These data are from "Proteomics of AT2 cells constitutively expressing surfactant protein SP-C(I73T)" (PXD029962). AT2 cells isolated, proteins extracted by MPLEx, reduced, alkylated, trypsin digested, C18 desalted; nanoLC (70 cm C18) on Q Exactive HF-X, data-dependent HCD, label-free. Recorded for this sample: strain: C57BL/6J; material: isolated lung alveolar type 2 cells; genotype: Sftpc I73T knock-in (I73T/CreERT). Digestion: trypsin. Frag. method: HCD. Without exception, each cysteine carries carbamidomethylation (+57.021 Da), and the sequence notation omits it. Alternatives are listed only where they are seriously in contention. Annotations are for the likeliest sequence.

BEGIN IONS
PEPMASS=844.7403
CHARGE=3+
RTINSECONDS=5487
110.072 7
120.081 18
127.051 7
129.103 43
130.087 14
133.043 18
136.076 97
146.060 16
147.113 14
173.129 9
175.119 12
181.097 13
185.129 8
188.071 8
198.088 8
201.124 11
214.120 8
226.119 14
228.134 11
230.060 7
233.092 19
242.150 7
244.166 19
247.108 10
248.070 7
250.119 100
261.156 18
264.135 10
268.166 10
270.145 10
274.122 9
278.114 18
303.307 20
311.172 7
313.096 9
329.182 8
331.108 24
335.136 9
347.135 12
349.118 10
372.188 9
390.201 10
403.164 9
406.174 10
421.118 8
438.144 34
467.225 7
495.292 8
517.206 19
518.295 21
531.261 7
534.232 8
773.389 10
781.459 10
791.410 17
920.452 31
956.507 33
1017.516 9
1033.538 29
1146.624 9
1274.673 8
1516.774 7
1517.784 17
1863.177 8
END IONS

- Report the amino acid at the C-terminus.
  Residue: lysine (K).

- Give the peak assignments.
  y1 at 147.113, y2 at 261.156, y3 at 390.201, y4 at 518.295, y6 at 791.410, y7 at 920.452, y8 at 1033.538, y9 at 1146.624, y10 at 1274.673, y13 at 1516.774, b2 at 278.114, b3 at 438.144, y1-H2O at 129.103, y1-NH3 at 130.087, y3-H2O at 372.188, b3-NH3 at 421.118, a2 at 250.119, int TV-CO at 173.129, int TV at 201.124, int VQ at 228.134, int CS-H2O at 230.060, int QI at 242.150, int CS at 248.070, int CL at 274.122, int TVQ-H2O at 311.172, int TVQ at 329.182, int CST-H2O at 331.108, int YGN at 335.136, int CST at 349.118, int IEC at 403.164, int YGNA at 406.174, int ECLK at 531.261, imm. C(cam) at 133.043, imm. Y at 136.076

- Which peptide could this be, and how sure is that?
  NYCSTVQYGNAQIIECLKENK
Posterior probability: 0.99
Next best: -

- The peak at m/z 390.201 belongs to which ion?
  The ion y3 gives the peak at m/z 390.201; it corresponds to the last 3 residues (ENK), charge 1+.

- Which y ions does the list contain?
  y1, y2, y3, y4, y6, y7, y8, y9, y10 and y13.